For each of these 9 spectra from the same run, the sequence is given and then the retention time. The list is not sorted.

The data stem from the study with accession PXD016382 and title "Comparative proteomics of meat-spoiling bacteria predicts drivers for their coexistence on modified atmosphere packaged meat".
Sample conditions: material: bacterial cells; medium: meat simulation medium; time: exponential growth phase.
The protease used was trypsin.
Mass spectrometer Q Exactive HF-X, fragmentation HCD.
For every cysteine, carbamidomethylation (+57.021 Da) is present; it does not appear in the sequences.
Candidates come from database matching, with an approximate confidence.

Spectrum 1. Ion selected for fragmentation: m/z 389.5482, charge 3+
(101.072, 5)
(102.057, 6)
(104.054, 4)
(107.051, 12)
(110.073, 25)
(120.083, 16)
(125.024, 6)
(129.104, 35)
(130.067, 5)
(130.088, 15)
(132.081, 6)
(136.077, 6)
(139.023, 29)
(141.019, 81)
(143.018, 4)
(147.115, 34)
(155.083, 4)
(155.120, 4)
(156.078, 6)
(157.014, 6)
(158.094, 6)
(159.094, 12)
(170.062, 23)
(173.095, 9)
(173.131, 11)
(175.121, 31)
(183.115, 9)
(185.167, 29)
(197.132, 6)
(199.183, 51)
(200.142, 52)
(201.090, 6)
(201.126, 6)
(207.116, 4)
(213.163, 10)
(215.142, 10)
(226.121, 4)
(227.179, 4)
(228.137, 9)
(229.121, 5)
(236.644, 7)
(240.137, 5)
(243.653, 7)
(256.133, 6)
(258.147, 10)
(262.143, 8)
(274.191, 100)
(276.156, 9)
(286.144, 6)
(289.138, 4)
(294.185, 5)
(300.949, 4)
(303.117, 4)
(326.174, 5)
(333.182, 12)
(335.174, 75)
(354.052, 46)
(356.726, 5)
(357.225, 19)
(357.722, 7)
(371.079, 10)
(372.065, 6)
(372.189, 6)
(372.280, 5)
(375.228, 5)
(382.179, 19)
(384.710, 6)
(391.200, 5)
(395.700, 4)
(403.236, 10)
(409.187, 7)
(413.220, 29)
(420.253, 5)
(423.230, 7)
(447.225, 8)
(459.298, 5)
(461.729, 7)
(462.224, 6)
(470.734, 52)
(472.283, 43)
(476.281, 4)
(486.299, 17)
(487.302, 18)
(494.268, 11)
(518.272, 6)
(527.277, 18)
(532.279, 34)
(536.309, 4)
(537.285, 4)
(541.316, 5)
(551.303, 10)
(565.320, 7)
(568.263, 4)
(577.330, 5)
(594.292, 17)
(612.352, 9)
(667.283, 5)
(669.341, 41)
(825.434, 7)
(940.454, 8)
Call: LIDGVHEEVR (99%)
Peak annotations:
  102.06 immonium E
  110.07 immonium H
  158.09 y1-NH3
  175.12 y1
  199.18 a2
  227.18 b2
  274.19 y2
  286.14 IDG internal
  335.17 y5^2
  384.71 y6^2
  403.24 y3
  409.19 DGVH internal
  413.22 y7^2
  447.23 b8^2
  461.73 y8-H2O^2
  462.22 y8-NH3^2
  470.73 y8^2
  518.27 y9-H2O^2
  527.28 y9^2
  532.28 y4
  669.34 y5
  825.43 y7
  940.45 y8
RT (min): 33.2

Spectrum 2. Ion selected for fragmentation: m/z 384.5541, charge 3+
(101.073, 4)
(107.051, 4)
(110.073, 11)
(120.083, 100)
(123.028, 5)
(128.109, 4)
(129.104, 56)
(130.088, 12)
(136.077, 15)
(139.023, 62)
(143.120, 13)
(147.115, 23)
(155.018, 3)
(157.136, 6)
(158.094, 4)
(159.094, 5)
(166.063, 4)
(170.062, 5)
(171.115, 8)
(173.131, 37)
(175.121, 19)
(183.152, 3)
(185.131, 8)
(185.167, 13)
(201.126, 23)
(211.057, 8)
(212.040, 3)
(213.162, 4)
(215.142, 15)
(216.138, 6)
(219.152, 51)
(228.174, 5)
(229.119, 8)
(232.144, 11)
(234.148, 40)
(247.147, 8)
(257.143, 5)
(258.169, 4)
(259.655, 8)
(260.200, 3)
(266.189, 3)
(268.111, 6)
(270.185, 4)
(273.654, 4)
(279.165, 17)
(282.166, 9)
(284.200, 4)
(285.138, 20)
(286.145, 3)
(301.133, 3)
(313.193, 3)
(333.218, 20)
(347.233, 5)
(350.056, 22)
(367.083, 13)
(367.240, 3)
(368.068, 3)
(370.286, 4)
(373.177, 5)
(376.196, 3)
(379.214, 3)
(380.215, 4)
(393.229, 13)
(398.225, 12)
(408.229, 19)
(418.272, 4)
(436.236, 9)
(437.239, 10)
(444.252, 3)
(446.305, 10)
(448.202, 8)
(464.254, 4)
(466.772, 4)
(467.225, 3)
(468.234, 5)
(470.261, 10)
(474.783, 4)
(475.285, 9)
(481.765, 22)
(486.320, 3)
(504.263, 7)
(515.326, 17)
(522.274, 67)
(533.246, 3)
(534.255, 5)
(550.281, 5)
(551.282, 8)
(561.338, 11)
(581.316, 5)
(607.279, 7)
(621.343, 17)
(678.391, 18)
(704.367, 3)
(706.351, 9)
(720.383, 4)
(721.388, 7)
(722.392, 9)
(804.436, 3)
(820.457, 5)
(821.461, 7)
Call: VKDTFDLVSK (99%)
Peak annotations:
  120.08 immonium F
  129.10 y1-H2O
  130.09 y1-NH3
  147.12 y1
  215.14 y4-NH3^2
  216.14 y2-H2O
  228.17 b2
  234.15 y2
  333.22 y3
  444.25 b4
  446.31 y4
  561.34 y5
  706.35 b6
RT (min): 39.7

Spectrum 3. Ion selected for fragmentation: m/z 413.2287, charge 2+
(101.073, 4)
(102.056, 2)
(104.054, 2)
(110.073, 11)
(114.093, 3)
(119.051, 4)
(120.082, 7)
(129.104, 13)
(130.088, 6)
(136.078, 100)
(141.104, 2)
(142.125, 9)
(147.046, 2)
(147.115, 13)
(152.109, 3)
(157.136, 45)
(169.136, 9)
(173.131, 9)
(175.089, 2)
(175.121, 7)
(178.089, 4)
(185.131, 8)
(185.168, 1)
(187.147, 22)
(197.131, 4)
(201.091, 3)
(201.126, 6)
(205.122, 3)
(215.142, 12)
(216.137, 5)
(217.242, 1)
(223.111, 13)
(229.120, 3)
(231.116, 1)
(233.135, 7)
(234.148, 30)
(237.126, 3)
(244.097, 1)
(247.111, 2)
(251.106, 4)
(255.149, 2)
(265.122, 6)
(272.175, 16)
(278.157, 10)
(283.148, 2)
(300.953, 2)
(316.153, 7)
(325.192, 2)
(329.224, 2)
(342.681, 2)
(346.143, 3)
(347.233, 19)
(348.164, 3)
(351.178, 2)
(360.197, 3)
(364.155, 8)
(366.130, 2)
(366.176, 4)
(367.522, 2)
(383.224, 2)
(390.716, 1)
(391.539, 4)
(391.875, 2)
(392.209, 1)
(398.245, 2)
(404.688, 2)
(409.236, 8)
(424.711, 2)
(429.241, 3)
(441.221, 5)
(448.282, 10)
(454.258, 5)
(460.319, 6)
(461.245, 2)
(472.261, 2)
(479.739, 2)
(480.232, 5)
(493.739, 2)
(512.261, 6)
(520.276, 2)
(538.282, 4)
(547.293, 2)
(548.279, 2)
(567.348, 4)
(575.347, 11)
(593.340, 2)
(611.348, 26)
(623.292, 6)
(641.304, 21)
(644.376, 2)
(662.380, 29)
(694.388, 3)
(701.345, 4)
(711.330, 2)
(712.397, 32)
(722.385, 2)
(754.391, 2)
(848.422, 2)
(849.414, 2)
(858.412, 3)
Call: YSDILSK (98%)
Peak annotations:
  129.10 y1-H2O
  130.09 y1-NH3
  136.08 immonium Y
  147.12 y1
  216.14 y2-H2O
  223.11 a2
  234.15 y2
  251.11 b2
  316.15 SDI internal
  329.22 y3-H2O
  347.23 y3
  366.13 b3
  429.24 SDIL internal
  460.32 y4
  575.35 y5
  644.38 y6-H2O
  662.38 y6
Probable second peptide in the scan: AIEAYMK [z=2] - b2 185.13, y2 278.16, y3 441.22, y4 512.26, b5 548.28, y5 641.30, y6 754.39
RT (min): 35.7

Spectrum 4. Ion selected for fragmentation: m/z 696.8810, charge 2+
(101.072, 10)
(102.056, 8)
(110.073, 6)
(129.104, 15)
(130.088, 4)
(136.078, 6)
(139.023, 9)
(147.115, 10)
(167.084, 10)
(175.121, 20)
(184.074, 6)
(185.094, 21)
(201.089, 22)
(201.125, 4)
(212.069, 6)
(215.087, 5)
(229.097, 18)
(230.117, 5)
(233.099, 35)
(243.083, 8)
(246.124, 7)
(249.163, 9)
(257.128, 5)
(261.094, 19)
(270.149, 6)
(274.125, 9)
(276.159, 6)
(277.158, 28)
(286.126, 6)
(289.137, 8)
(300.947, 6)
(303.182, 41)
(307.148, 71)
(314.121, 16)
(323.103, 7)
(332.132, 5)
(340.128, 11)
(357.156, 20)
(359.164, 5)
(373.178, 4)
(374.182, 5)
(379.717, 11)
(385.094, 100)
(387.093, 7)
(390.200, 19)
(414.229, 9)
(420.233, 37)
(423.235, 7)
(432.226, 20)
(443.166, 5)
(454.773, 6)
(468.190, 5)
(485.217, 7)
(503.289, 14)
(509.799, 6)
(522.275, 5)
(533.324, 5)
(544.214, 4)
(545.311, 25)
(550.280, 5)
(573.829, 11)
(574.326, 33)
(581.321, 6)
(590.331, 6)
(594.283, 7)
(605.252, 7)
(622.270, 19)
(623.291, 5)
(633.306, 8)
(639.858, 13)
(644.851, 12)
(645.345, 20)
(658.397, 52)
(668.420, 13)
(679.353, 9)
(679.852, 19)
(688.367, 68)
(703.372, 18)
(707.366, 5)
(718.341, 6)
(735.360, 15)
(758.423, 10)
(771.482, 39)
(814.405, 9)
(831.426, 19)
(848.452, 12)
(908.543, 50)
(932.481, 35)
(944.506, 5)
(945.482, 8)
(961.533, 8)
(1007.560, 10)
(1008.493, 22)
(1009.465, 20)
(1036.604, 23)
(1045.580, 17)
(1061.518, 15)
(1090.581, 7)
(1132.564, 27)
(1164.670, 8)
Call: NNQQHILLEQR (99%)
Peak annotations:
  101.07 immonium Q
  102.06 immonium E
  110.07 immonium H
  175.12 y1
  212.07 b2-NH3
  229.10 b2
  303.18 y2
  340.13 b3-NH3
  357.16 b3
  432.23 y3
  454.77 y7^2
  468.19 b4-NH3
  485.22 b4
  509.80 y8-H2O^2
  545.31 y4
  573.83 y9-H2O^2
  574.33 y9-NH3^2
  605.25 b5-NH3
  639.86 y10^2
  658.40 y5
  688.37 prec-NH3^2
  707.37 a6
  718.34 b6-NH3
  735.36 b6
  771.48 y6
  831.43 b7-NH3
  848.45 b7
  908.54 y7
  944.51 b8-NH3
  961.53 b8
  1036.60 y8
  1090.58 b9
  1164.67 y9
Probable second peptide in the scan: EMAETQEALNEK [z=2] - y1 147.12, b2 261.09, y2 276.16, b3 332.13, y4 503.29, y6 703.37, y8 932.48, y9 1061.52, y10 1132.56
RT (min): 32.8

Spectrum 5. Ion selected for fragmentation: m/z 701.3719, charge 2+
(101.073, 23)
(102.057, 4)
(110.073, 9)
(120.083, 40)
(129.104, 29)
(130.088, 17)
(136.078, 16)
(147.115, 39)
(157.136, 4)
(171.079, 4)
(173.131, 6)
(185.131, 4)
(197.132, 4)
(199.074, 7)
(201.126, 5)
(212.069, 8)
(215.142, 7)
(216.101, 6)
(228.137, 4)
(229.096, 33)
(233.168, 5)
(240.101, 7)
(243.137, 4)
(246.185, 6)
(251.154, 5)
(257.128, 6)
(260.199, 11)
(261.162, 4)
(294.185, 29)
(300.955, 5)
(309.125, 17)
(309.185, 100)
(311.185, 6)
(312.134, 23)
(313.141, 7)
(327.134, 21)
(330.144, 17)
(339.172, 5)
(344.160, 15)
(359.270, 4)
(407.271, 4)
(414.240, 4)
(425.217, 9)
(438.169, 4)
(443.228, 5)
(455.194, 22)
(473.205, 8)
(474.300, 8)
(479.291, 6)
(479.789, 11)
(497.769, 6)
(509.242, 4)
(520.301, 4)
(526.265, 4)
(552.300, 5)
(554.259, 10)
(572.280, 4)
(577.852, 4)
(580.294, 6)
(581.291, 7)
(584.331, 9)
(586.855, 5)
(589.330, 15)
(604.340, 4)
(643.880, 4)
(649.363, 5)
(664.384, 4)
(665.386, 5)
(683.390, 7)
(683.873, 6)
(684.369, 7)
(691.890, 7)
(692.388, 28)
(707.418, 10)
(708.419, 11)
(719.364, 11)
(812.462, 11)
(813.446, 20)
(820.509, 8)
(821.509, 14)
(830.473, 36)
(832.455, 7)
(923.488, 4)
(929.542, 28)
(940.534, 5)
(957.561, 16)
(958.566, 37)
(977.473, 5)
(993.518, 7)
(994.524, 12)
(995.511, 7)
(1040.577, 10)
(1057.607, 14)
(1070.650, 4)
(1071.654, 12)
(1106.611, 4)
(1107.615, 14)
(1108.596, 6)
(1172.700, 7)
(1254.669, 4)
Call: ESQQVQLDDVLK (99%)
Peak annotations:
  101.07 immonium Q
  102.06 a1
  129.10 y1-H2O
  130.09 y1-NH3
  147.12 y1
  199.07 b2-H2O
  260.20 y2
  327.13 b3-H2O
  344.16 SQQ internal
  359.27 y3
  455.19 b4-H2O
  473.21 b4
  474.30 y4
  520.30 y9-H2O^2
  554.26 b5-H2O
  572.28 b5
  584.33 y10-H2O^2
  589.33 y5
  812.46 y7-H2O
  813.45 y7-NH3
  830.47 y7
  929.54 y8
  1040.58 y9-NH3
  1057.61 y9
Probable second peptide in the scan: NNTIHLTQALFK [z=2] - b2 229.10, y2 294.19, b3 330.14, y3 407.27, b4 443.23, b5 580.29, y6 707.42, y7 820.51, y8 957.56, b9 993.52, y9 1070.65, b10 1106.61
RT (min): 47.3

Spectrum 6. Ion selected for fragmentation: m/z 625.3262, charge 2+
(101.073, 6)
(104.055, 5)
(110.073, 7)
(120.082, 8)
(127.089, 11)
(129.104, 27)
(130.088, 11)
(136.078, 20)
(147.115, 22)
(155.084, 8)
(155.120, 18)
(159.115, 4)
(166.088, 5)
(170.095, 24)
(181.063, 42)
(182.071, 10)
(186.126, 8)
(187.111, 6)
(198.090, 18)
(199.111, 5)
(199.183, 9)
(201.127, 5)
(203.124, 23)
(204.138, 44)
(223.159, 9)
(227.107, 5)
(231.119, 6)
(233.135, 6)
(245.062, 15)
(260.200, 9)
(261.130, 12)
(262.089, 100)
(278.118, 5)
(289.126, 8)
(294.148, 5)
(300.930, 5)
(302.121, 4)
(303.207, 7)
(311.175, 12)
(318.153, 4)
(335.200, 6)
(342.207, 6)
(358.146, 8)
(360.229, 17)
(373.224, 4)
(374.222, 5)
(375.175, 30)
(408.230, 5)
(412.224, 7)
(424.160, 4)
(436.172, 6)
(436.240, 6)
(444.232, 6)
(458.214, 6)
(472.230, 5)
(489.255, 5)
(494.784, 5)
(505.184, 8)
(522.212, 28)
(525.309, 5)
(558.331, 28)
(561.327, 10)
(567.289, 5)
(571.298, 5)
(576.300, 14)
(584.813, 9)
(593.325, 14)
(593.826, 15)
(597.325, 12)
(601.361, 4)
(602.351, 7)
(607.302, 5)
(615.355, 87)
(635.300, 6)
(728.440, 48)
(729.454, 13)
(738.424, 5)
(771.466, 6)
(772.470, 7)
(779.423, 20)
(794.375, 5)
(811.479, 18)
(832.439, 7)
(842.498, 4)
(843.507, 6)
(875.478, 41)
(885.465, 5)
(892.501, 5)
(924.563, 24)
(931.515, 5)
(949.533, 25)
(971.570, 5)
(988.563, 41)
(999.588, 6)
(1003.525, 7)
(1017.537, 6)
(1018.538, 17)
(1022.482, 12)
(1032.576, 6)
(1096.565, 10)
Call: NM(+15.99)LM(+15.99)IGPTGVGK (99%)
Peak annotations:
  104.06 immonium M
  129.10 y1-H2O
  130.09 y1-NH3
  147.12 y1
  186.13 y2-H2O
  187.11 y2-NH3
  198.09 b2-CH4SO
  199.11 PT internal
  204.14 y2
  233.14 M(+15.99)L-CO internal
  245.06 b2-NH3
  261.13 M(+15.99)L internal
  262.09 b2
  303.21 y3
  311.18 b3-CH4SO
  318.15 M(+15.99)IG internal
  358.15 b3-NH3
  360.23 y4
  375.18 b3
  412.22 PTGVG internal
  458.21 b4-CH4SO
  494.78 y10^2
  505.18 b4-NH3
  522.21 b4
  558.33 y6
  571.30 b5-CH4SO
  593.33 prec-CH4SO^2
  593.83 prec-CH4SO^2 13C
  607.30 a5
  615.36 y7
  635.30 b5
  728.44 y8
  811.48 y9-CH4SO
  875.48 y9
  924.56 y10-CH4SO
  988.56 y10
Probable second peptide in the scan: GPM(+15.99)GLTELTSTK [z=2] - b2 155.08, b3 302.12, y3 335.20, b5 472.23, y7 779.42, y9 949.53, y10 1096.57
RT (min): 40.7

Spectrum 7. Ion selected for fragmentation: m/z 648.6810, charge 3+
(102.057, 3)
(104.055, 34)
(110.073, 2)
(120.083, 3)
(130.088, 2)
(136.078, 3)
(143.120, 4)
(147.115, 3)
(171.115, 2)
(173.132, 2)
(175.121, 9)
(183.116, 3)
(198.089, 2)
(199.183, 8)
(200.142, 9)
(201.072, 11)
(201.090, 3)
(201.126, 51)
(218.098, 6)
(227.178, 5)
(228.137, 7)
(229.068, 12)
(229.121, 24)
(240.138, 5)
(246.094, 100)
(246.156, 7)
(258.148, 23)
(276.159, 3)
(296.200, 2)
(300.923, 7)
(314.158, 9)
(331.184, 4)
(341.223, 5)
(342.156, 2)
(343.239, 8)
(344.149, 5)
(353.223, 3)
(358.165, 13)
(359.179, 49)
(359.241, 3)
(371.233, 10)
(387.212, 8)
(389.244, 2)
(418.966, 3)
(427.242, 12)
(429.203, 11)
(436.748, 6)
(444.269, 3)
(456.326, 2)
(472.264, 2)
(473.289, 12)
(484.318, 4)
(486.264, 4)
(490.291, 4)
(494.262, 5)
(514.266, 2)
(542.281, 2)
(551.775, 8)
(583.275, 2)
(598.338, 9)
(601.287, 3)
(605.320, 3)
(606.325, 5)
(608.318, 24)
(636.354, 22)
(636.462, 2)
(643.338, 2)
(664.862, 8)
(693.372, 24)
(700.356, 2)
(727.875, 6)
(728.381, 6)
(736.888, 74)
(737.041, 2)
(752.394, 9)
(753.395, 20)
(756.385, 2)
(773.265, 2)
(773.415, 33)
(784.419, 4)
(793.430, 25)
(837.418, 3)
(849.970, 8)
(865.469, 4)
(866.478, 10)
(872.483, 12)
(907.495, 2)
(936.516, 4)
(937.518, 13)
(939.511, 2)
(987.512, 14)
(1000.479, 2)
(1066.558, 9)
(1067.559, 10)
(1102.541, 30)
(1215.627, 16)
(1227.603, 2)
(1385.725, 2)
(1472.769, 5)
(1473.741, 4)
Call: MNLLSGLLDDVHYNIAR (99%)
Peak annotations:
  104.06 immonium M
  110.07 immonium H
  136.08 immonium Y
  143.12 GL-CO internal
  171.12 GL internal
  173.13 LS-CO internal
  175.12 y1
  183.12 LS-H2O internal
  199.18 LL-CO internal
  200.14 NL-CO internal
  201.13 LS internal
  218.10 a2
  227.18 LL internal
  228.14 NL internal
  229.07 b2-NH3
  229.12 LD internal
  240.14 LSG-H2O internal
  246.09 b2
  246.16 y2
  258.15 LSG internal
  331.18 a3
  341.22 NLL internal
  342.16 b3-NH3
  344.15 LDD internal
  359.18 b3
  359.24 y3
  371.23 LLSG internal
  387.21 y6^2
  436.75 y7^2
  444.27 a4
  472.26 b4
  473.29 y4
  494.26 y8^2
  551.78 y9^2
  608.32 y10^2
  636.35 y5
  664.86 y11^2
  693.37 y12^2
  728.38 y13-NH3^2
  736.89 y13^2
  756.39 y6-NH3
  773.42 y6
  784.42 y14-H2O^2
  793.43 y14^2
  849.97 y15^2
  872.48 y7
  939.51 b9-H2O
  987.51 y8
  1102.54 y9
  1215.63 y10
  1385.73 y12
  1472.77 y13
RT (min): 63.5

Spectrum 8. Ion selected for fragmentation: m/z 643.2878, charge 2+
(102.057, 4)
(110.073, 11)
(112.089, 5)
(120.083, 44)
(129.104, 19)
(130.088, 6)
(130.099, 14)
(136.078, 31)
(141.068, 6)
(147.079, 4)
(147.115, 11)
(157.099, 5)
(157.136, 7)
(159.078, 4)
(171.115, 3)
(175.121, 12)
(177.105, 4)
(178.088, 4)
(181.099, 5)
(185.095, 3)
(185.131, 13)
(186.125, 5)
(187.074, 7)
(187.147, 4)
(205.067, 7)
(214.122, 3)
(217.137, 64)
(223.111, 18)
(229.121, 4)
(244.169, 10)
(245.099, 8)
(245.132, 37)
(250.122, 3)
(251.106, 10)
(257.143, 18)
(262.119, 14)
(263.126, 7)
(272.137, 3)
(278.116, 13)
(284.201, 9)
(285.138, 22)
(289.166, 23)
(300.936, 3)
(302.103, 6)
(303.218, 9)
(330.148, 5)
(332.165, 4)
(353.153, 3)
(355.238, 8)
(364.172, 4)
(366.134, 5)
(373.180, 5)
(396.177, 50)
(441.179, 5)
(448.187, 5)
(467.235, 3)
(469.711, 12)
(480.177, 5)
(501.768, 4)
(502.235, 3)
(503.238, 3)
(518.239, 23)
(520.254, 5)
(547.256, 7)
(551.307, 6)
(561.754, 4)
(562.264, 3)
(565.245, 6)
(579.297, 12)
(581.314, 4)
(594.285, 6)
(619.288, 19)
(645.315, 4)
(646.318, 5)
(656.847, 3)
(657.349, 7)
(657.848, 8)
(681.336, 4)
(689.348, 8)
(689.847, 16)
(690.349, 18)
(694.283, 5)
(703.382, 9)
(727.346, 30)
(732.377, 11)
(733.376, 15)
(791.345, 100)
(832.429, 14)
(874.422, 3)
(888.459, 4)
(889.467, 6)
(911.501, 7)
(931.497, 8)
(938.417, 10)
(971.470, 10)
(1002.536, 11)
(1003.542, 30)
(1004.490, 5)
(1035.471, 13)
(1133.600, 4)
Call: YSPFPEEM(+15.99)NR (99%)
Peak annotations:
  102.06 immonium E
  112.09 immonium R-NH3
  120.08 immonium F
  136.08 immonium Y
  175.12 y1
  223.11 a2
  251.11 b2
  272.14 y2-NH3
  289.17 y2
  330.15 b3-H2O
  332.17 SPF internal
  396.18 y6^2
  469.71 y7^2
  518.24 y8^2
  561.75 y9^2
  565.25 y4
  727.35 y6-CH4SO
  791.35 y6
  874.42 y7-CH4SO
  938.42 y7
  971.47 y8-CH4SO
  1035.47 y8
RT (min): 38.7

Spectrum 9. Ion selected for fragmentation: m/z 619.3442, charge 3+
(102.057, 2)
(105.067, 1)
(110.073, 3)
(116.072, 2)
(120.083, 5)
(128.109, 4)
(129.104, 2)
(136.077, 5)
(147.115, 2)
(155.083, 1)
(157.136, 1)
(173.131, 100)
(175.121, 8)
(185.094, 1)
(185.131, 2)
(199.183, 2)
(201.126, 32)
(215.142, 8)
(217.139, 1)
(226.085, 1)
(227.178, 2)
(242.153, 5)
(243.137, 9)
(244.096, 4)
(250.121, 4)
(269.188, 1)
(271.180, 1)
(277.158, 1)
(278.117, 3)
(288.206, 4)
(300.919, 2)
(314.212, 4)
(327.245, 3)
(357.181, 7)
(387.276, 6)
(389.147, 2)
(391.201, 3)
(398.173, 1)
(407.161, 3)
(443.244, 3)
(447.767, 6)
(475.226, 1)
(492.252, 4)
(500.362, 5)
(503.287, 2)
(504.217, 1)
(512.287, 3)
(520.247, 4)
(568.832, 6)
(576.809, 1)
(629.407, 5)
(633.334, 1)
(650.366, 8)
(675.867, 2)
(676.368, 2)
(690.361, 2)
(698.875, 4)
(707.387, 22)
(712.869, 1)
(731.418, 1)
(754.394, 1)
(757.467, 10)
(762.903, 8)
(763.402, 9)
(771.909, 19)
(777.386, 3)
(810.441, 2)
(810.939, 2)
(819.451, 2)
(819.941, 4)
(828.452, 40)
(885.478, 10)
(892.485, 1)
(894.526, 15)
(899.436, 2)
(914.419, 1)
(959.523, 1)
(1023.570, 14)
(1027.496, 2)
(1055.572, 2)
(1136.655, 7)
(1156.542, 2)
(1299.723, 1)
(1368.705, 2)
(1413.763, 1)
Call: SILENYLEHQEIVIR (99%)
Peak annotations:
  102.06 immonium E
  110.07 immonium H
  136.08 immonium Y
  173.13 a2
  175.12 y1
  199.18 IL-CO internal
  201.13 b2
  215.14 LE-CO internal
  226.09 EN-H2O internal
  227.18 IL internal
  243.14 LE internal
  244.10 EN internal
  250.12 NY-CO internal
  271.18 y2-NH3
  277.16 YL internal
  278.12 NY internal
  288.21 y2
  314.21 b3
  357.18 LEN internal
  387.28 y3
  389.15 ENY-H2O internal
  391.20 NYL internal
  407.16 ENY internal
  447.77 y7^2
  500.36 y4
  503.29 y8-H2O^2
  512.29 y8^2
  520.25 LENY internal
  568.83 y9^2
  629.41 y5
  650.37 y10^2
  698.88 y11-NH3^2
  707.39 y11^2
  757.47 y6
  762.90 y12-H2O^2
  763.40 y12-NH3^2
  771.91 y12^2
  819.45 y13-H2O^2
  819.94 y13-NH3^2
  828.45 y13^2
  894.53 y7
  1023.57 y8
  1136.66 y9
  1299.72 y10
  1413.76 y11
RT (min): 55.5